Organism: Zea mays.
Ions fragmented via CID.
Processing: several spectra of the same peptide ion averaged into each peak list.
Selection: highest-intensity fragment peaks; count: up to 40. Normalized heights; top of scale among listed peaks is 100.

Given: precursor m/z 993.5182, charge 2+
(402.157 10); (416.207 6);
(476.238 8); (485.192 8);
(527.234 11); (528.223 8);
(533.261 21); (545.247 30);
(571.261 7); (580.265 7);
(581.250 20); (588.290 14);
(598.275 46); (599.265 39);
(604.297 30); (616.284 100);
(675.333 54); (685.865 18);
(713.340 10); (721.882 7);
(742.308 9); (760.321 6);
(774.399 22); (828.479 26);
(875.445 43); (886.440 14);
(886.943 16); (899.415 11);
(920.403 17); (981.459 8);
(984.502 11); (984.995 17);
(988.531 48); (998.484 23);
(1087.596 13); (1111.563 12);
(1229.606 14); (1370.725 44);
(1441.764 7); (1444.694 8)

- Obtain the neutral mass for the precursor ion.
  The expression (m/z − 1.00728) × 2 evaluates to 1985.022 Da.

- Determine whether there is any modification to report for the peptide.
  Modifications to report: none.

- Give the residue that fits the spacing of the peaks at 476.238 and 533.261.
  Spacing 57.023 -> glycine (G), residue mass 57.021.

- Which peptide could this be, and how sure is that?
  {"TLSNEAPWVLTVAAGSVDR": 0.99}

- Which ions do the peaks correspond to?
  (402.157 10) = int SNEA; (416.207 6) = b4+;
(476.238 8) = y4+; (485.192 8) = unknown;
(527.234 11) = b5-H2O+; (528.223 8) = b5-NH3+;
(533.261 21) = y5+; (545.247 30) = b5+;
(571.261 7) = unknown; (580.265 7) = unknown;
(581.250 20) = unknown; (588.290 14) = a6+;
(598.275 46) = b6-H2O+; (599.265 39) = b6-NH3+;
(604.297 30) = y6+; (616.284 100) = b6+;
(675.333 54) = y7+; (685.865 18) = y13++;
(713.340 10) = b7+; (721.882 7) = unknown;
(742.308 9) = unknown; (760.321 6) = unknown;
(774.399 22) = y8+; (828.479 26) = unknown;
(875.445 43) = y9+; (886.440 14) = y17++;
(886.943 16) = y17++ 13C; (899.415 11) = b8+;
(920.403 17) = unknown; (981.459 8) = b9-NH3+;
(984.502 11) = precursor-H2O++; (984.995 17) = precursor-NH3++;
(988.531 48) = y10+; (998.484 23) = b9+;
(1087.596 13) = y11+; (1111.563 12) = b10+;
(1229.606 14) = unknown; (1370.725 44) = y13+;
(1441.764 7) = y14+; (1444.694 8) = unknown

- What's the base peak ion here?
  That's b6+ at m/z 616.284, in other words the first 6 residues (TLSNEA), charge 1+.

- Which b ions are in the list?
  b4, b5, b6, b7, b8, b9 and b10.

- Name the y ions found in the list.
  y4, y5, y6, y7, y8, y9, y10, y11, y13, y14 and y17.